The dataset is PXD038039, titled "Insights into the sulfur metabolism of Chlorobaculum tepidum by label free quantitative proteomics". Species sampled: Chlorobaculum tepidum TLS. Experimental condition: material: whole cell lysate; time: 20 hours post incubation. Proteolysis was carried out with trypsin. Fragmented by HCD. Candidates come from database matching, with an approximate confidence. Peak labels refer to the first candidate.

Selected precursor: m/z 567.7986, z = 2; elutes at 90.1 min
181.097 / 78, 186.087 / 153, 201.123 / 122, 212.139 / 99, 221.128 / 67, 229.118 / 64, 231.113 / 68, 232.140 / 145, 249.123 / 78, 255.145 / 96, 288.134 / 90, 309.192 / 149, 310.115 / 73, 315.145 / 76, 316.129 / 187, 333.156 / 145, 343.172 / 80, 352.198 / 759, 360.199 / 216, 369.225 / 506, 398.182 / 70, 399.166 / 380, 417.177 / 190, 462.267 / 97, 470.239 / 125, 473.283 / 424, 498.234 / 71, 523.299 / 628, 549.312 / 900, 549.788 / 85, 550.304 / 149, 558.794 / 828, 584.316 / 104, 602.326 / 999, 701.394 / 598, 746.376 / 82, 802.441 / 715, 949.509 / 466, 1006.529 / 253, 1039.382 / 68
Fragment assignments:
y2	232.140
y3	360.199
y4	473.283
y5	602.326
y6	701.394
y7	802.441
y8	949.509
y9	1006.529
b2	186.087
b3	333.156
y3-17	343.172
y5-18	584.316
b3-18	315.145
b3-17	316.129
b4-17	417.177
precursor-18^2+	558.794
int TV	201.123
int FT-28	221.128
int VE	229.118
int FT-18	231.113
int FT	249.123
Plausible peptides: {"QGFTVELQGR": "almost certain, 99%"}
Calculated monoisotopic mass: 1133.5829 Da | Error: -0.2 ppm | Backbone bonds with an ion: 8 of 9 | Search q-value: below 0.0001 | From protein: GTP pyrophosphokinase (relA, Q8KC80) | Residues the ladder does not order: G9-R10